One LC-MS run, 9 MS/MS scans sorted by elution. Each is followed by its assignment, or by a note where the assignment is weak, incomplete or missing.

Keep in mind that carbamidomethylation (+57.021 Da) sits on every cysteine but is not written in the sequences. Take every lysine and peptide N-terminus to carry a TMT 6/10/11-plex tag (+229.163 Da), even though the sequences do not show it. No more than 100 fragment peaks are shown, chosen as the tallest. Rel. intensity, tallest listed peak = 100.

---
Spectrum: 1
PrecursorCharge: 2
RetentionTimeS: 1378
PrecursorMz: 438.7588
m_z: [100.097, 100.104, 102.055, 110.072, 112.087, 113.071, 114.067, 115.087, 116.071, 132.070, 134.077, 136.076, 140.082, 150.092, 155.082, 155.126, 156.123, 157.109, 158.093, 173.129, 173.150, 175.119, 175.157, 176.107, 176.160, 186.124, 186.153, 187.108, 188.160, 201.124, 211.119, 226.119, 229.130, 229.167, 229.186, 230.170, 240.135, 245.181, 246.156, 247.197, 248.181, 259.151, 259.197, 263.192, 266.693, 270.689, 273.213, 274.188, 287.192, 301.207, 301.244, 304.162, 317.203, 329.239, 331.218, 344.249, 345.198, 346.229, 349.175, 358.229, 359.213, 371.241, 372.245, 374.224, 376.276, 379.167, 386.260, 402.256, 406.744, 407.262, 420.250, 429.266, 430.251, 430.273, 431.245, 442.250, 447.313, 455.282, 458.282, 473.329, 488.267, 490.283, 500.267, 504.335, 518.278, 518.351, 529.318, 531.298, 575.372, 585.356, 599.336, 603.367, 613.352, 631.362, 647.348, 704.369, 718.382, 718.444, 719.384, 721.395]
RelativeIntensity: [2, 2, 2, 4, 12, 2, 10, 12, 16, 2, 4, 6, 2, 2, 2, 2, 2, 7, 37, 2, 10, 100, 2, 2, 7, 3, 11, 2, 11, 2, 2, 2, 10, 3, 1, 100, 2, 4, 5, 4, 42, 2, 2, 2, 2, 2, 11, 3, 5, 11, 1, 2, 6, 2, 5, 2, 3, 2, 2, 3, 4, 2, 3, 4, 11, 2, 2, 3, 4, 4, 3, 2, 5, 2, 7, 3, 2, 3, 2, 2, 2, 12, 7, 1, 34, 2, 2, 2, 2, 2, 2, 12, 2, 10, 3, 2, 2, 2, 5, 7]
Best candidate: GSGSIAR
P(correct): 80%
Runners-up: -
Ions assigned:
y1: 175.119
y2: 246.156
b1: 287.192
b2: 374.224
b3: 431.245
b4: 518.278
b5: 631.362
y1-H2O: 157.109
y1-NH3: 158.093
y2-NH3: 229.130
b4-H2O: 500.267
b5-H2O: 613.352
a1: 259.197
a2: 346.229
a4: 490.283
a5: 603.367
immonium R-NH3: 112.087
intact tag: 230.170

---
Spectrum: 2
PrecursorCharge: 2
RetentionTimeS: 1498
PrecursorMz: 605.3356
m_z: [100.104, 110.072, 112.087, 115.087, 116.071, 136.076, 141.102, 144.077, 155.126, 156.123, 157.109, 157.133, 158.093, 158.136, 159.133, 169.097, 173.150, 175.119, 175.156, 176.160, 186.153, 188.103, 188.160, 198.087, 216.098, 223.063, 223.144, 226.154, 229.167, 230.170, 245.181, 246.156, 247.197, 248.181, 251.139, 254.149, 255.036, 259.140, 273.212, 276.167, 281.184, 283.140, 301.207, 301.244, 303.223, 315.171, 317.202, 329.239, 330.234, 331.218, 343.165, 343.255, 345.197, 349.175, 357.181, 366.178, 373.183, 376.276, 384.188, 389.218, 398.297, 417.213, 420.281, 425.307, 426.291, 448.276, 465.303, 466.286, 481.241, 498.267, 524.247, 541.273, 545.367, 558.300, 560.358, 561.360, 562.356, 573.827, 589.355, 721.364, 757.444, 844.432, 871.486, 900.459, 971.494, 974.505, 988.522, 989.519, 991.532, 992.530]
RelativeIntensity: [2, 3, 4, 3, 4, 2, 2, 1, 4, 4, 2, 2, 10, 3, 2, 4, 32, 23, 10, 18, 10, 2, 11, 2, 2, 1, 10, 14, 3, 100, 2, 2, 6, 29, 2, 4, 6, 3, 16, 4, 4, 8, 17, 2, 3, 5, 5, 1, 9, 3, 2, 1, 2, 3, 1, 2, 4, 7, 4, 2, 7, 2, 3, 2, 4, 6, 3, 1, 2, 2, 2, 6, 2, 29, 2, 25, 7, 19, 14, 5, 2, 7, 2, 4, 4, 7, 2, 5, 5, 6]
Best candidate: no confident match

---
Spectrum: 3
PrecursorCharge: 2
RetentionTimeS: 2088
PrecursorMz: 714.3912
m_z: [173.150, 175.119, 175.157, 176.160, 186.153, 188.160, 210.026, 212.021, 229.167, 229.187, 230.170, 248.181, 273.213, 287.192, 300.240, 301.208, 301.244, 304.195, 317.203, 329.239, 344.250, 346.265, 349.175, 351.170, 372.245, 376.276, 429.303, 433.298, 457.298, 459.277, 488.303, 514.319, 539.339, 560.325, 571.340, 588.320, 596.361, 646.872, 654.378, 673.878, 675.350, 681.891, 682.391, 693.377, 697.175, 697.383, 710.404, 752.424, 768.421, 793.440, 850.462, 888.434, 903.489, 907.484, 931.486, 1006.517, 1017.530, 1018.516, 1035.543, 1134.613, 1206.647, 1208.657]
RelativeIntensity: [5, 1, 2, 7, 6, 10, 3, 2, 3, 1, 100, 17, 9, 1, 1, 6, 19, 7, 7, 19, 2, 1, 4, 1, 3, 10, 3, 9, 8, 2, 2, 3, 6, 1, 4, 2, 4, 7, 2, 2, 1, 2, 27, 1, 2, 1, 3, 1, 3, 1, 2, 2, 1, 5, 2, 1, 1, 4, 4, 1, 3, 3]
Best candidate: VQGGM(ox)NYGK
P(correct): 98%
Runners-up: -
Order not shown by the fragments: none
Ions assigned:
y1: 376.276
y2: 433.298
y3: 596.361
y4: 710.404
b1: 329.239
b2: 457.298
b3: 514.319
b4: 571.340
y4-NH3: 693.377
y5-CH4SO: 793.440
y6-CH4SO: 850.462
y7-CH4SO: 907.484
y8-CH4SO: 1035.543
b5-CH4SO: 654.378
b6-CH4SO: 768.421
b7-CH4SO: 931.486
a1: 301.244
a2: 429.303
precursor-CH4SO++: 682.391
intact tag: 230.170

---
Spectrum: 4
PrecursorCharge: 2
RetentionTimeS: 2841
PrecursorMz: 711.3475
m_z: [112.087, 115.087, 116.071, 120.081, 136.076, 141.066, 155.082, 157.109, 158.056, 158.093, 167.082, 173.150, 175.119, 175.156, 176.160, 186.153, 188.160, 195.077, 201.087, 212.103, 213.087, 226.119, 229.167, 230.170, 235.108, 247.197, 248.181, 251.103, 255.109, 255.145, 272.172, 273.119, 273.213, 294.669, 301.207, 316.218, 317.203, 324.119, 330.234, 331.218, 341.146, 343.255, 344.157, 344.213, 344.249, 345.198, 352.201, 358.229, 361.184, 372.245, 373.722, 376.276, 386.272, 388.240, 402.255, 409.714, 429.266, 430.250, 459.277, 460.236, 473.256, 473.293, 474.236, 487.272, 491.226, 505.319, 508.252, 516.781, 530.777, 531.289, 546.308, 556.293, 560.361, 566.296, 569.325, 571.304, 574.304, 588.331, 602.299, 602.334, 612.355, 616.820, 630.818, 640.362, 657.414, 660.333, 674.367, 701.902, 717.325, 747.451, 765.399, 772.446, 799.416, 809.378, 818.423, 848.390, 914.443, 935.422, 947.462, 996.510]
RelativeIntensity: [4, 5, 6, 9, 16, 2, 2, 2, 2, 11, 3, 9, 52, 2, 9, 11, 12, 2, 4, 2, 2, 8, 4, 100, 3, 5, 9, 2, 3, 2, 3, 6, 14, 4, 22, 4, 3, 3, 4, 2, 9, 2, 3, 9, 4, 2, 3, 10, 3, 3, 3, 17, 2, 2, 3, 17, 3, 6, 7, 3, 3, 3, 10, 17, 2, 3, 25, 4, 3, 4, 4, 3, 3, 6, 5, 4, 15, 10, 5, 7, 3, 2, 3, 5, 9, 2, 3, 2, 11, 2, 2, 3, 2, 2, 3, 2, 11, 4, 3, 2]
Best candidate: AGESPQDFADR
P(correct): 95%
Runners-up: -
Order not shown by the fragments: P5-Q6, A9-D10
Ions assigned:
y1: 175.119
y3: 361.184
y4: 508.252
y7: 848.390
y8: 935.422
b1: 301.207
b2: 358.229
b3: 487.272
b4: 574.304
b6: 799.416
b7: 914.443
y1-H2O: 157.109
y1-NH3: 158.093
y2-NH3: 273.119
y3-NH3: 344.157
y4-NH3: 491.226
b4-H2O: 556.293
a1: 273.213
a2: 330.234
a3: 459.277
a4: 546.308
internal-PQD: 341.146
immonium R-NH3: 112.087
immonium F: 120.081
intact tag: 230.170

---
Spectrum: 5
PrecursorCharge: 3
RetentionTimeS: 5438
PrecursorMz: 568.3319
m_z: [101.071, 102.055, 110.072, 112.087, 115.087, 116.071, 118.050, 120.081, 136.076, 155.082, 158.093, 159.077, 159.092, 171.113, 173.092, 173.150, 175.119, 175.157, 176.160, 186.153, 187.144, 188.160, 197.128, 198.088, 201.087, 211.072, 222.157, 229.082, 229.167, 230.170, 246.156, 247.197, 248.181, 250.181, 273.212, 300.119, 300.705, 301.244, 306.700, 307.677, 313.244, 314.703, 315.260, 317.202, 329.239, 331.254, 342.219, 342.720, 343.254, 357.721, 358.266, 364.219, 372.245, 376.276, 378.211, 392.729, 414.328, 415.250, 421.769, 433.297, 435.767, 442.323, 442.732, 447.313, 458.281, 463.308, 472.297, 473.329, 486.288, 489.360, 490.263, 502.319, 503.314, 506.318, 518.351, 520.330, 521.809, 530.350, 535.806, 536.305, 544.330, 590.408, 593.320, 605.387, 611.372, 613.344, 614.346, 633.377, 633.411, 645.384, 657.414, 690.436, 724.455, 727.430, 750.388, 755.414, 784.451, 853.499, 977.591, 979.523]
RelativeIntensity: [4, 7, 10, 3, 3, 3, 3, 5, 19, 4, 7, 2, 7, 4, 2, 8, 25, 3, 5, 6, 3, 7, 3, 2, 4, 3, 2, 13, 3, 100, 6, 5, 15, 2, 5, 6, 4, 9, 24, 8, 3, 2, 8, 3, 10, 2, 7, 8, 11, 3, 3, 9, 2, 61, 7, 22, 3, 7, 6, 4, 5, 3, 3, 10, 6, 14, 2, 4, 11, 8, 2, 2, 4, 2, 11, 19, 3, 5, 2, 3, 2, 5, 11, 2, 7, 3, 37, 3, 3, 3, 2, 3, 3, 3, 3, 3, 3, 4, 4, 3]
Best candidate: GGAAQIGAASGLGSK
P(correct): 98%
Runners-up: -
Order not shown by the fragments: G1-A3, A8-S10
Ions assigned:
y1: 376.276
y2: 463.308
y3: 520.330
y4: 633.411
y5: 690.436
b3: 415.250
b4: 486.288
b5: 614.346
b6: 727.430
b7: 784.451
y1-H2O: 358.266
y3-H2O: 502.319
immonium Q: 101.071
intact tag: 230.170

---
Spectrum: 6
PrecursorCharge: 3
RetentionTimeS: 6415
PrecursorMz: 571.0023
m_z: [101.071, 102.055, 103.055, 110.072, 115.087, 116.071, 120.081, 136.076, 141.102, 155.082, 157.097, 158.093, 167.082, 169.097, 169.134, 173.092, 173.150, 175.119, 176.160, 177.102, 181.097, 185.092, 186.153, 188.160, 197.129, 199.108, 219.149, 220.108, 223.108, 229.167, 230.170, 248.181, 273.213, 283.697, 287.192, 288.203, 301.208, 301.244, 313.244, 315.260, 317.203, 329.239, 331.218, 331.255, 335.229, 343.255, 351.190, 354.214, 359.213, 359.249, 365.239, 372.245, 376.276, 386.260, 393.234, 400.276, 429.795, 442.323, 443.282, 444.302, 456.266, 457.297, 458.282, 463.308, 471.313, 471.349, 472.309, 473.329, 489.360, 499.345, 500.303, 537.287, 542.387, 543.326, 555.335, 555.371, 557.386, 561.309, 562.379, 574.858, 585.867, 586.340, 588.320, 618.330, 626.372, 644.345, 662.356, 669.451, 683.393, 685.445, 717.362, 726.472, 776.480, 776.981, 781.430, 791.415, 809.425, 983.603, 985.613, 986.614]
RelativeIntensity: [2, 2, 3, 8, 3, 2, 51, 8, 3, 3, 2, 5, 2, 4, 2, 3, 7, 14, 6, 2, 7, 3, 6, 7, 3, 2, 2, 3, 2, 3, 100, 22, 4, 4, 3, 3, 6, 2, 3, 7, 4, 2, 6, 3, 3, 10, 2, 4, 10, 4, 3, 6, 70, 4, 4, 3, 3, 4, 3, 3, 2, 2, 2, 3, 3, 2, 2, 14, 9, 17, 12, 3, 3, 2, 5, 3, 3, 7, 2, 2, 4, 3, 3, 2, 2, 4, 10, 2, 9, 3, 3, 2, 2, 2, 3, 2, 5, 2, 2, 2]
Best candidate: unidentified

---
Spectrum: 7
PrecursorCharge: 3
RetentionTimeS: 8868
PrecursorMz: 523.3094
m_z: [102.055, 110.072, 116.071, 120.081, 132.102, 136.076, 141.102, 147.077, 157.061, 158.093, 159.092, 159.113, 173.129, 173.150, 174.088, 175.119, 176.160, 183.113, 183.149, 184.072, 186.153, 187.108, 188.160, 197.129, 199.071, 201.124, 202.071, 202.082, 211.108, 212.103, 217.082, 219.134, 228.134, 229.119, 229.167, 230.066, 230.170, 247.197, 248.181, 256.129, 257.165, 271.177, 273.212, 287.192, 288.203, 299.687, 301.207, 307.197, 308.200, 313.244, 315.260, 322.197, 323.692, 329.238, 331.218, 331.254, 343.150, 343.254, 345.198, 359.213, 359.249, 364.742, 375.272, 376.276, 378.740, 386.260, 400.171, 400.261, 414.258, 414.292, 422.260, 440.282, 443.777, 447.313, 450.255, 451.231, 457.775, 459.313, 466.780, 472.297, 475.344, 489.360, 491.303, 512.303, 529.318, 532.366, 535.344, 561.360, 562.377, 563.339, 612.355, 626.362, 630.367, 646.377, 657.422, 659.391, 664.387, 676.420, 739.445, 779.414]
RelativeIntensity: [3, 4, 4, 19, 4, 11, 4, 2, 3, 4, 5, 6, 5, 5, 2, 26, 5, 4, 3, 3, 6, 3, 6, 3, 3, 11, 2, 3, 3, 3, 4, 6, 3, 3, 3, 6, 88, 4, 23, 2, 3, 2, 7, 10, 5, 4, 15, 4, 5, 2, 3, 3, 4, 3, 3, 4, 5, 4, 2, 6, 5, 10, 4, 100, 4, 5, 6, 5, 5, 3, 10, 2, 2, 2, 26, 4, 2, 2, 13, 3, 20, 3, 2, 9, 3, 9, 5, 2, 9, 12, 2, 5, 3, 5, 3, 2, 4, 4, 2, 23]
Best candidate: GYLTDLNSVK
P(correct): 99%
Runners-up: -
Order not shown by the fragments: none
Ions assigned:
y1: 376.276
y2: 475.344
y3: 562.377
y4: 676.420
b1: 287.192
b2: 450.255
b3: 563.339
b4: 664.387
b5: 779.414
y1-NH3: 359.249
y4-NH3: 659.391
b4-H2O: 646.377
a2: 422.260
a3: 535.344
immonium Y: 136.076
intact tag: 230.170

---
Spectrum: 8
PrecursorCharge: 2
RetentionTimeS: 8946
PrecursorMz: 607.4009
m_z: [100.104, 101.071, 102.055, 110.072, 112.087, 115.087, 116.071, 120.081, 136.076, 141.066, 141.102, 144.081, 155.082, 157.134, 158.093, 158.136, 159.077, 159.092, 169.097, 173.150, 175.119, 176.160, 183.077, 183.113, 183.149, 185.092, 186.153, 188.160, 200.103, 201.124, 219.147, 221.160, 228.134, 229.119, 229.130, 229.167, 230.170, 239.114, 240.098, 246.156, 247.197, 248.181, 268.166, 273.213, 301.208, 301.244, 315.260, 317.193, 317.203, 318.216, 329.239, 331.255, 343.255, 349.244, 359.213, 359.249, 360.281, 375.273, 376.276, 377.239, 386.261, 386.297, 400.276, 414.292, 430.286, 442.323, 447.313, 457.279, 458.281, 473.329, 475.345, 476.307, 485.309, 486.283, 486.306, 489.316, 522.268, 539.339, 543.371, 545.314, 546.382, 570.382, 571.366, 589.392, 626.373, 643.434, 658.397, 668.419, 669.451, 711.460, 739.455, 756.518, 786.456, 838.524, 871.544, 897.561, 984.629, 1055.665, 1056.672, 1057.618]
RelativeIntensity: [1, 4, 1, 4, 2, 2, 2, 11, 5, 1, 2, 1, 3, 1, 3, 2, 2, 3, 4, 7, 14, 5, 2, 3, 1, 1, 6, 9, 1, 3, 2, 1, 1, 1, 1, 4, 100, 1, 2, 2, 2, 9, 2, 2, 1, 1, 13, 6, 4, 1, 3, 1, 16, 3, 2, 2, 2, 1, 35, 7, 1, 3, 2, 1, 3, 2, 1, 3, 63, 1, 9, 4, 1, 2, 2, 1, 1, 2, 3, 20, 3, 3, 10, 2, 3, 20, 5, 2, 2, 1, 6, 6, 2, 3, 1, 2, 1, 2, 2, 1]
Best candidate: unidentified

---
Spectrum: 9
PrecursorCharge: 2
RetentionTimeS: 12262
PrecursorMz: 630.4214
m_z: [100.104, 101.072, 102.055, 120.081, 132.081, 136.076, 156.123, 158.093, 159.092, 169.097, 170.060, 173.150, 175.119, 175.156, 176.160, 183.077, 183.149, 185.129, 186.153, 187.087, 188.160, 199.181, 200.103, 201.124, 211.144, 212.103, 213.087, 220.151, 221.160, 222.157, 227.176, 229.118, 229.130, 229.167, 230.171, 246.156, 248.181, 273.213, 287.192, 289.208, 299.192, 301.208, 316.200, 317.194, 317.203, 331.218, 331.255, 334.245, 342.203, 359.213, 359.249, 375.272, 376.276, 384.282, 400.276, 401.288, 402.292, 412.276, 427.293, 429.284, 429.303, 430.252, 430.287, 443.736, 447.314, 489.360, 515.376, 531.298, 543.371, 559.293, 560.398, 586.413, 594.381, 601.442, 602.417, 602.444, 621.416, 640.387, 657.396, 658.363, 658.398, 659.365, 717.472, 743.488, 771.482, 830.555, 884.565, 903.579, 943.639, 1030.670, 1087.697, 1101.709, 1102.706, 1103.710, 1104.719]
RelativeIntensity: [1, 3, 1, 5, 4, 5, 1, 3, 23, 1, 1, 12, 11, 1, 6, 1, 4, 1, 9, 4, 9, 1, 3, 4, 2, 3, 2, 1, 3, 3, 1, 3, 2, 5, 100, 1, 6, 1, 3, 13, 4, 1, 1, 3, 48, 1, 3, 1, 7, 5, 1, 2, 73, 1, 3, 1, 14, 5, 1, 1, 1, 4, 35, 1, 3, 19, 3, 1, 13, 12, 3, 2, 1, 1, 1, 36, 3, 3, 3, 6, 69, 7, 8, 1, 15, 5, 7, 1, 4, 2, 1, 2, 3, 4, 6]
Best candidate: SLLDLIK
P(correct): 95%
Runners-up: -
Order not shown by the fragments: none
Ions assigned:
y1: 376.276
y2: 489.360
y3: 602.444
y4: 717.472
y5: 830.555
y6: 943.639
b1: 317.203
b2: 430.287
b3: 543.371
b4: 658.398
b5: 771.482
b6: 884.565
y1-NH3: 359.249
b2-H2O: 412.276
b4-H2O: 640.387
a1: 289.208
a2: 402.292
a3: 515.376
a5: 743.488
precursor-H2O++: 621.416
internal-LL-CO: 199.181
internal-LD-CO: 201.124
internal-LL: 227.176
internal-LD: 229.118
internal-LLD: 342.203
intact tag: 230.171

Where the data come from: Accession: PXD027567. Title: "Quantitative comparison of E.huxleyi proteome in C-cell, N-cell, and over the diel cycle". The sample analysed here came from Emiliania huxleyi. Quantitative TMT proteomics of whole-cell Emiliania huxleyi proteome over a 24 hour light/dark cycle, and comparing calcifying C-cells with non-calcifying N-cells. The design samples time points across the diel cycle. Enzyme: trypsin. Note that the data were acquired on Q Exactive HF with HCD fragmentation.